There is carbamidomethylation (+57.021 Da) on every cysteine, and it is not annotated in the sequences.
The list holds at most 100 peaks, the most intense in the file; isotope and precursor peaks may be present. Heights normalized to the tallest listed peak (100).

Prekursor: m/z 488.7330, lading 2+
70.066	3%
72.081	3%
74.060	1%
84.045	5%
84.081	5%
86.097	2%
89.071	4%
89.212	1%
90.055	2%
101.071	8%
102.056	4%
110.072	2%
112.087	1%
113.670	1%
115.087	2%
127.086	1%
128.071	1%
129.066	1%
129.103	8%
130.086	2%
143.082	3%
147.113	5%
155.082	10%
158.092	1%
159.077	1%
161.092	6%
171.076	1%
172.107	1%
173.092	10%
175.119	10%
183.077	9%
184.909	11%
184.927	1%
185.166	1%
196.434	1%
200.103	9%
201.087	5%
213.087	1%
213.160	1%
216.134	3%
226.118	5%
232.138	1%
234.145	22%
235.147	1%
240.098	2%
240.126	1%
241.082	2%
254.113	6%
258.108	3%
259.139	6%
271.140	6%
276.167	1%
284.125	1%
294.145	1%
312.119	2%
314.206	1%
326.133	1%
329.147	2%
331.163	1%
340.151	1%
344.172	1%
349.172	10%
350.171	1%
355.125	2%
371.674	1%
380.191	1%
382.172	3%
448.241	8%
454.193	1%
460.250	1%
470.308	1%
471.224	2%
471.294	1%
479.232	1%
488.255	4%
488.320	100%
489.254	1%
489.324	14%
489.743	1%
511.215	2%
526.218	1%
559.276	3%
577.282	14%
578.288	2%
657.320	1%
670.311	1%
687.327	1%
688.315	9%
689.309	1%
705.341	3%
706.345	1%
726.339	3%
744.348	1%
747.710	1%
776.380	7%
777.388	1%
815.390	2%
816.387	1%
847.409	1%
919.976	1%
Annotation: y(1)+ 147.113, y(2)+ 234.145, y(3)+ 349.172, y(4)+ 448.241, y(5)+ 577.282, y(6)+ 705.341, y(7)+ 776.380, y(8)+ 847.409, b(2)+ 201.087, y(1)-H2O+ 129.103, y(1)-NH3+ 130.086, y(2)-H2O+ 216.134, y(3)-H2O+ 331.163, y(5)-H2O+ 559.276, y(6)-H2O+ 687.327, y(6)-NH3+ 688.315, y(6)-H2O++ 344.172, b(2)-H2O+ 183.077, b(3)-H2O+ 254.113, b(4)-H2O+ 382.172, b(5)-H2O+ 511.215, a(1)+ 102.056, a(2)+ 173.092, int(AA-CO) 115.087, int(AA) 143.082, int(AQ-CO) 172.107, int(AQ) 200.103, int(QE-H2O) 240.098, int(QE) 258.108, int(AAQ) 271.140, int(AQE) 329.147, imm. V 72.081, imm. E-H2O 84.045, imm. K-NH3 84.081, imm. Q 101.071, y(2)+ isotope 235.147, y(5)+ isotope 578.288, y(6)+ isotope 706.345, y(7)+ isotope 777.388
Proposed peptides:
1. EAAQEVDSK - 99%
PTMs: none; Error: +0.6 ppm; Intensity explained: 47%; Species: Homo sapiens

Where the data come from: The origin of the sample is Homo sapiens. Conditions of this sample: material: high-grade serous ovarian tumour tissue; clinical group: high-grade serous ovarian cancer. Protein digestion was performed with trypsin. The fragments were produced by HCD.